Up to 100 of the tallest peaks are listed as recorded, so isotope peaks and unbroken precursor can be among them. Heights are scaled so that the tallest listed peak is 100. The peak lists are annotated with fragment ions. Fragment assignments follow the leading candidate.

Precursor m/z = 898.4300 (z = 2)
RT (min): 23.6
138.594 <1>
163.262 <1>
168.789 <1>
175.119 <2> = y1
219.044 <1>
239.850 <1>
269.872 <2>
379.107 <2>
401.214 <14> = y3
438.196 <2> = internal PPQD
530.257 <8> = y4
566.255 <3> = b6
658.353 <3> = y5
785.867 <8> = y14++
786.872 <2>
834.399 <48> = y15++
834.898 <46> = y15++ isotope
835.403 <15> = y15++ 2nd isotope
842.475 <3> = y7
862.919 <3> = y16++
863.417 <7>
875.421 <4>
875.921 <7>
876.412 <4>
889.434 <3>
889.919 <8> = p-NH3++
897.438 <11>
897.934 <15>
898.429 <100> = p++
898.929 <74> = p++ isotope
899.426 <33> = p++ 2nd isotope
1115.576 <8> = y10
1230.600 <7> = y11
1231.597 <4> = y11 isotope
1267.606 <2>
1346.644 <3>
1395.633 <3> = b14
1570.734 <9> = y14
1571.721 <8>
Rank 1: AGPPQDN[+0.9840]SGEALKEPER (almost certain)
Calculated mass: 1794.8384 Da | Share of listed intensity explained: 84% | Bonds covered: 10 of 16 | From protein: DENN domain-containing protein 2D (DENND2D, Q9H6A0) | Residues: 22-38

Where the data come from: The sample analysed here came from Homo sapiens. Digestion was done with trypsin. Fragmented using HCD.